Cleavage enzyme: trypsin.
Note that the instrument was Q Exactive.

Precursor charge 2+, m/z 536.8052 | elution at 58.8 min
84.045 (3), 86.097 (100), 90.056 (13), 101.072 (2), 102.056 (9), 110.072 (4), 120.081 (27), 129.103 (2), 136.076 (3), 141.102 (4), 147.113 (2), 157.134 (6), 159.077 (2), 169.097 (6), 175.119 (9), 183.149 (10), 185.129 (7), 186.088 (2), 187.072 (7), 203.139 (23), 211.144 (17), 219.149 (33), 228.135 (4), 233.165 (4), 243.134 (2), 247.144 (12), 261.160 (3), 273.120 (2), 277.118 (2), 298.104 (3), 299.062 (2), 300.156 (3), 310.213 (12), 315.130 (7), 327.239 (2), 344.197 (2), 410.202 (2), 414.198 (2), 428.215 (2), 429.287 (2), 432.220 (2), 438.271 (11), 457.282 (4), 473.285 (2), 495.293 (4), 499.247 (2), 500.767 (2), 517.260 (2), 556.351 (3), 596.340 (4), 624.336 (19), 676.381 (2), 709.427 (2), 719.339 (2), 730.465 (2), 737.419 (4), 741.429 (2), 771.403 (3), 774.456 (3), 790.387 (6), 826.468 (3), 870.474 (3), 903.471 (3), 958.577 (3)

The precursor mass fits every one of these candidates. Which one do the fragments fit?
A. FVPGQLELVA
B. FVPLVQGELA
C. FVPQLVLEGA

(B)

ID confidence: very high, 99%
Peak identities: 90.056 y1, 203.139 y2, 517.260 y5, 826.468 y8, 247.144 b2, 344.197 b3, 457.282 b4, 556.351 b5, 741.429 b7, 870.474 b8, 185.129 y2-H2O, 499.247 y5-H2O, 219.149 a2, 429.287 a4, 159.077 int GE-CO, 183.149 int PL-CO, 186.088 int QG, 187.072 int GE, 211.144 int PL, 228.135 int VQ, 243.134 int EL, 300.156 int GEL, 310.213 int VPL, 315.130 int QGE, 414.198 int VQGE, 428.215 int QGEL, 438.271 int PLVQ, 495.293 int PLVQG, 624.336 int PLVQGE, 84.045 E-H2O immonium, 86.097 L/I immonium, 101.072 Q immonium, 102.056 E immonium, 120.081 F immonium